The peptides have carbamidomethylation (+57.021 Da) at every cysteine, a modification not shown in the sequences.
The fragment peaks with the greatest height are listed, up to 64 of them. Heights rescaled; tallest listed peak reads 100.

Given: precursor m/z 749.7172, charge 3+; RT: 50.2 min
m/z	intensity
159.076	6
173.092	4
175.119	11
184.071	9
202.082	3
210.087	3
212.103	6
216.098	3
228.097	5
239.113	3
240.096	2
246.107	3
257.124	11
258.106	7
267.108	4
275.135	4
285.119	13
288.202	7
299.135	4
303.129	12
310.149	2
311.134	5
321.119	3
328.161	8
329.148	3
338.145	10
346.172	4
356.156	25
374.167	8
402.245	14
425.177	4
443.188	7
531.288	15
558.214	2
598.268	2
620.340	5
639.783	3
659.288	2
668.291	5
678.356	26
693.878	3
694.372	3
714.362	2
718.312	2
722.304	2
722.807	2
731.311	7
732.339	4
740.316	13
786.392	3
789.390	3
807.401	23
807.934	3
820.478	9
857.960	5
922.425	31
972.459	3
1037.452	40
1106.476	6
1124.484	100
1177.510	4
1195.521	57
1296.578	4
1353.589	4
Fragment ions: 175.119 = y1 +R, 288.202 = y2 +L, 820.478 = y8, 620.340 = y12 2+, 693.878 = y13 2+ +F, 857.960 = y16 2+ +TLN, 922.425 = b18-NH3 2+
Top candidate: AVTNM(+15.99)TLNFGPQHPAAHGVLR - very likely, 90%
Theoretical neutral mass: 2246.1379 Da | Precursor mass error: -3.6 ppm | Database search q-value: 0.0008 | Source protein: NADH dehydrogenase [ubiquinone] iron-sulfur protein 2, mitochondrial (Ndufs2, Q91WD5) | Position in protein: 76-96 | Organism: Mus musculus | Residues the ladder does not order: A1-M5, T6-N8, G10-H13, P14-V19
Probably co-isolated: GSGTASDDEFENLR (2+), giving 202.082 = b3, 303.129 = b4, 374.167 = b5, 402.245 = y3, 531.288 = y4, 678.356 = y5, 807.401 = y6, 1037.452 = y8, 1124.484 = y9, 1195.521 = y10, 1296.578 = y11, 1353.589 = y12

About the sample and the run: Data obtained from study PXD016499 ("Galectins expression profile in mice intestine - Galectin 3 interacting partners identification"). Organism: Mus musculus. Experimental condition: strain: C57BL/6; material: jejunum enterocytes. The peptides result from digestion with trypsin. Fragmentation | HCD.